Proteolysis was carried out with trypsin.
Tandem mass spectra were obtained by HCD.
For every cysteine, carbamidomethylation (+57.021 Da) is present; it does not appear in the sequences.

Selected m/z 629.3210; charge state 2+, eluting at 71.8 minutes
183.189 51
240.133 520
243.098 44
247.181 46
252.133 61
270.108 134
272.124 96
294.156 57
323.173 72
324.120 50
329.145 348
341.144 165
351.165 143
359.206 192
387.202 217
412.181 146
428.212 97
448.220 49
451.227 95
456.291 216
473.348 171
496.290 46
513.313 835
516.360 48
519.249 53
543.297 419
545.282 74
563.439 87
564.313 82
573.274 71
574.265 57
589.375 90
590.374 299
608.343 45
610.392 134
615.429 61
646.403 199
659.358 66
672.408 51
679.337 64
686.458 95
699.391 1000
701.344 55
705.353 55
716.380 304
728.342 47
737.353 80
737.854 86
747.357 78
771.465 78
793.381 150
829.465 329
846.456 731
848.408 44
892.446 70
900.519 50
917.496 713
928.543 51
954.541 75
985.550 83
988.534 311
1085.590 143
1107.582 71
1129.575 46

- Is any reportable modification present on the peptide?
  Affirmative: carbamylation on the N-terminus.

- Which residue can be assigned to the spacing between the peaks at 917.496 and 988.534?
  Gap of 71.038 observed, consistent with residue mass 71.037 for alanine (A).

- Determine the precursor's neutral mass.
  1256.627 Da, the result of (m/z minus 1.00728) times 2.

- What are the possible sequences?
  [Carbamyl]-EPAAFWGPLAR
ID confidence: high

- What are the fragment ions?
  240.13 internal PAA
270.11 b2
341.14 b3
387.20 internal PAAF
412.18 b4
456.29 y4
496.29 y5-17
513.31 y5
543.30 y10(2+)
699.39 y6
846.46 y7
917.50 y8
988.53 y9
1085.59 y10

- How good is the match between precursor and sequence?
  The mass error is -2.2 ppm, as the calculated m/z is 629.3224.

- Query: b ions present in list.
  b2, b3 and b4.